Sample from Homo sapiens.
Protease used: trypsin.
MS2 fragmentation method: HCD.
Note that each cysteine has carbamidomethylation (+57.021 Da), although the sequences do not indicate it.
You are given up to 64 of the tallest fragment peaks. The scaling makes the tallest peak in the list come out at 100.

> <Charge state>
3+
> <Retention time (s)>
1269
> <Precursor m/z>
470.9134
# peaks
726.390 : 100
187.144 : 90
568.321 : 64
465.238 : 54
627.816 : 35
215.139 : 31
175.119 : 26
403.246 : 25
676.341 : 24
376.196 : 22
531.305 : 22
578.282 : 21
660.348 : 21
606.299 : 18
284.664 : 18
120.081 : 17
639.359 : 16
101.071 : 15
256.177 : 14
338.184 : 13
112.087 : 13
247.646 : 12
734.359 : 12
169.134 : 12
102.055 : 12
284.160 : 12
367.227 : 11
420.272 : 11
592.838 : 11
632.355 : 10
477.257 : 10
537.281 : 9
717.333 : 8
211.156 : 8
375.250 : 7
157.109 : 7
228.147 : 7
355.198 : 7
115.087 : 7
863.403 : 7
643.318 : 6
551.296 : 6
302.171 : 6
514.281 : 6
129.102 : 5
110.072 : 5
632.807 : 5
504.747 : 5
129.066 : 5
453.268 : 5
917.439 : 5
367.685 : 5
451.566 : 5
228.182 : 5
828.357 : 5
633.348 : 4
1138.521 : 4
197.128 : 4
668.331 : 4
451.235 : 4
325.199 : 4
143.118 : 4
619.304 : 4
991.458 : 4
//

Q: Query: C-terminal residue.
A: That is arginine (R).

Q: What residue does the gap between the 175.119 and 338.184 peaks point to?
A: The residue mass of tyrosine (Y) is 163.063, which matches the gap of 163.065.

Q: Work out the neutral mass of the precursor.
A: With 1.00728 as the proton mass, (m/z − 1.00728) × 3 = 1409.718 Da.

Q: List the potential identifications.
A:
1. RVFQEQERYR (prob. 99%)

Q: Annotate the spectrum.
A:
prec-NH3 3+ 465.238
y9 2+ 627.816
y1 175.119
b3 403.246
y5 2+ 376.196
b4 531.305
y8 2+ 578.282
b5 660.348
y4-NH3 606.299
b2-NH3 2+ 120.081
Imm-Q 101.071
b2 256.177
y2 338.184
Imm-R-NH3 112.087
y3 2+ 247.646
y5-NH3 734.359
Imm-E 102.055
a5 632.355
y3-NH3 477.257
b8 2+ 537.281
a3 375.250
y1-H2O 157.109
y6-NH3 863.403
b5-NH3 643.318
b4-NH3 514.281
y7 2+ 504.747
y5-NH3 2+ 367.685
a2 228.182
y8-NH3 1138.521
y9-NH3 2+ 619.304
y7-NH3 991.458

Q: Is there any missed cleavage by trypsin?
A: Yes: after R1 and R8 (2 in all).

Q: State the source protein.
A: Nuclear factor related to kappa-B-binding protein (NFRKB, Q6P4R8), residues 519 to 528.

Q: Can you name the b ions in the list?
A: b2, b3, b4, b5 and b8.